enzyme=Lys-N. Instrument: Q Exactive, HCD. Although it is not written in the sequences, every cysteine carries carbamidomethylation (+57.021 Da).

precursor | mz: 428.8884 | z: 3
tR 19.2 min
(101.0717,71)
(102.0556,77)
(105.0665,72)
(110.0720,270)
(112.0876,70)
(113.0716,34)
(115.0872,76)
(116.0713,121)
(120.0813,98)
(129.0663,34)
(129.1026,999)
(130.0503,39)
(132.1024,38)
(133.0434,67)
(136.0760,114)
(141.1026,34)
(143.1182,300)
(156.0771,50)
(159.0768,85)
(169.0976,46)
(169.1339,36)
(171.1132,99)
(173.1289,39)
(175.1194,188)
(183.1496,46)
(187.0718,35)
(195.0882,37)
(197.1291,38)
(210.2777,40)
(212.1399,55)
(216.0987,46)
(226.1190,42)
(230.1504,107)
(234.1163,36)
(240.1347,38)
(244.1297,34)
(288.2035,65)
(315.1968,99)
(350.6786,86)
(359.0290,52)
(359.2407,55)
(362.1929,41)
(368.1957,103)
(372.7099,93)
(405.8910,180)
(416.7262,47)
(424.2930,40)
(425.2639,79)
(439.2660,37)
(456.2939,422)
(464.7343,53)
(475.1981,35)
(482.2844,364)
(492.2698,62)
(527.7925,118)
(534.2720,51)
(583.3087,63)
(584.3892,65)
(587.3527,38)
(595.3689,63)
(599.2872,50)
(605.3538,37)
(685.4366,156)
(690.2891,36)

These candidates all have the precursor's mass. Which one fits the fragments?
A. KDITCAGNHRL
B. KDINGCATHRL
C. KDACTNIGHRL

Choice C, KDACTNIGHRL. Count the b and y ions that match: 4 for A, 4 for B and 8 for C.

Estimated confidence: near certain
Ion assignments:
- 482.2844: y4
- 110.0720: Imm-H
- 425.2639: y3
- 112.0876: Imm-R-NH3
- 133.0434: Imm-C(cam)
- 288.2035: y2
- 595.3689: y5
- 226.1190: b2-H2O
- 132.1024: y1
- 690.2891: b6
- 475.1981: b4
- 244.1297: b2